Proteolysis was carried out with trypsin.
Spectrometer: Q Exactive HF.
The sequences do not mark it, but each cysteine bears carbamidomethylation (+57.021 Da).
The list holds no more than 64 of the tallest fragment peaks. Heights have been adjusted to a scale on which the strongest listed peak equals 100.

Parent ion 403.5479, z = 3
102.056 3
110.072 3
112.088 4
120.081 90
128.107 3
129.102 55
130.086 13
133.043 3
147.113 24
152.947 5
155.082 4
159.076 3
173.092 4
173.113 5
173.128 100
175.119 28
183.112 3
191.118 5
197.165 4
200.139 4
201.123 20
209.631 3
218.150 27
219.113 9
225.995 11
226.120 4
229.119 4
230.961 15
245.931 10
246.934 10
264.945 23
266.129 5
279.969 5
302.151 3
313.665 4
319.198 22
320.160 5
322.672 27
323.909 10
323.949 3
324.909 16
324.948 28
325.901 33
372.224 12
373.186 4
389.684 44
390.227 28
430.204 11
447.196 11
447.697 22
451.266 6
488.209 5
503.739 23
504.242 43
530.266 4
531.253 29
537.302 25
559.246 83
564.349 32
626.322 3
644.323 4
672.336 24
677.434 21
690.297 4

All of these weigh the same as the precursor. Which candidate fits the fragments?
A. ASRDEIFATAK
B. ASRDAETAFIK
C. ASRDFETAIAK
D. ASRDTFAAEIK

ASRDEIFATAK, option A. b and y ions matched: 8 for A, 3 for B, 4 for C and 5 for D.

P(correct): 0.99
Identified fragments: 102.06 E immonium; 112.09 R-NH3 immonium; 120.08 F immonium; 129.10 y1-H2O; 130.09 y1-NH3; 147.11 y1; 159.08 b2; 200.14 y2-H2O; 201.12 y2-NH3; 218.15 y2; 302.15 internal-FAT-H2O; 319.20 y3; 320.16 internal-FAT; 372.22 y4-H2O; 430.20 b4; 488.21 internal-SRDE; 531.25 a5; 537.30 y5; 559.25 b5; 672.34 b6